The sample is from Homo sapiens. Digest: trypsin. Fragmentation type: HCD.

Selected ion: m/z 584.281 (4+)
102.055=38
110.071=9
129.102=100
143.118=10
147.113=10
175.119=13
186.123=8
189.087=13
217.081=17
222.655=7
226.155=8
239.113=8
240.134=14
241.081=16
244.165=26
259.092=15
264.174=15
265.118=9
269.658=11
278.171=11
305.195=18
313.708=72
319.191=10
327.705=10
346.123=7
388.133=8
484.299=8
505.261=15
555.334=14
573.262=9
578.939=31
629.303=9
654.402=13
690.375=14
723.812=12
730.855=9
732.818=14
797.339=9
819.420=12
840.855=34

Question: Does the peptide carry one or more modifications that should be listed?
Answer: No, none.

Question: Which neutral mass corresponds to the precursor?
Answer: 2333.095 Da. Working: subtract the proton mass 1.00728 from the m/z, then multiply by 4.

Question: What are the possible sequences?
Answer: RKAQAVSEEEEEEEGKSSSPK [99%]

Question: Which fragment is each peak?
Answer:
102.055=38 [immonium E]
110.071=9 [?]
129.102=100 [y(1)-H2O]
143.118=10 [?]
147.113=10 [y(1)]
175.119=13 [?]
186.123=8 [?]
189.087=13 [?]
217.081=17 [?]
222.655=7 [?]
226.155=8 [y(2)-H2O]
239.113=8 [?]
240.134=14 [?]
241.081=16 [?]
244.165=26 [y(2)]
259.092=15 [?]
264.174=15 [?]
265.118=9 [?]
269.658=11 [b(5)-NH3^2+]
278.171=11 [b(5)^2+]
305.195=18 [?]
313.708=72 [?]
319.191=10 [b(6)-NH3^2+]
327.705=10 [b(6)^2+]
346.123=7 [internal SEE]
388.133=8 [internal EEE]
484.299=8 [b(4)]
505.261=15 [y(5)]
555.334=14 [b(5)]
573.262=9 [?]
578.939=31 [?]
629.303=9 [b(11)^2+]
654.402=13 [b(6)]
690.375=14 [y(7)]
723.812=12 [y(13)-H2O^2+]
730.855=9 [?]
732.818=14 [y(13)^2+]
797.339=9 [y(14)^2+]
819.420=12 [y(8)]
840.855=34 [y(15)^2+]

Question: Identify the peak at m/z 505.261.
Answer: The peak at m/z 505.261 is assigned to y(5), which represents the last 5 residues (SSSPK), charge 1+.

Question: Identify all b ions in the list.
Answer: b4, b5, b6 and b11.